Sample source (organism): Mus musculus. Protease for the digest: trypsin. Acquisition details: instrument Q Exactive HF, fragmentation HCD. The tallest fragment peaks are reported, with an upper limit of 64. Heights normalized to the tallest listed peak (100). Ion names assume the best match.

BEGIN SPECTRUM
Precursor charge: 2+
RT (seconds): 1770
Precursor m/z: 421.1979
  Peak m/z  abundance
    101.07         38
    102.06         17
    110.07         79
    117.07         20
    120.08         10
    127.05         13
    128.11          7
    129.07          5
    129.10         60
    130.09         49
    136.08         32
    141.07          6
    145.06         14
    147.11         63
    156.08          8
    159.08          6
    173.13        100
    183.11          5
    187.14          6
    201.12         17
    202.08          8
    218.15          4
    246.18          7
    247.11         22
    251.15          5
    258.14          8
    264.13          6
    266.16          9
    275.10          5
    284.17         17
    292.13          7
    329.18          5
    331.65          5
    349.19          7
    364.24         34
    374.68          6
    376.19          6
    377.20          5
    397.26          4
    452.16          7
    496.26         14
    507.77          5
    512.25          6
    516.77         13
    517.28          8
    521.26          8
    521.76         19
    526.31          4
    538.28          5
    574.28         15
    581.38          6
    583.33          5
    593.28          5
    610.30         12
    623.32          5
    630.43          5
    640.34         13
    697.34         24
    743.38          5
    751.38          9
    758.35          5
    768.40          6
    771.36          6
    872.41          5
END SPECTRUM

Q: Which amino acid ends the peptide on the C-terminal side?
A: K = lysine.

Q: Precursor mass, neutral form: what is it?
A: 840.381 Da, calculated as (m/z − 1.00728) × 2.

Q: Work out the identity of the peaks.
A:
147.11 y1+ +K
246.18 y2+ +V
349.19 y3+ +C
496.26 y4+ +F
610.30 y5+ +N
697.34 y6+ +S
145.06 b2+ +GS
129.10 y1-H2O+
130.09 y1-NH3+
593.28 y5-NH3+
127.05 b2-H2O+
117.07 a2+
452.16 SNFC internal
120.08 imm F

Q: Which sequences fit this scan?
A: GSSNFCVK
Confidence: confident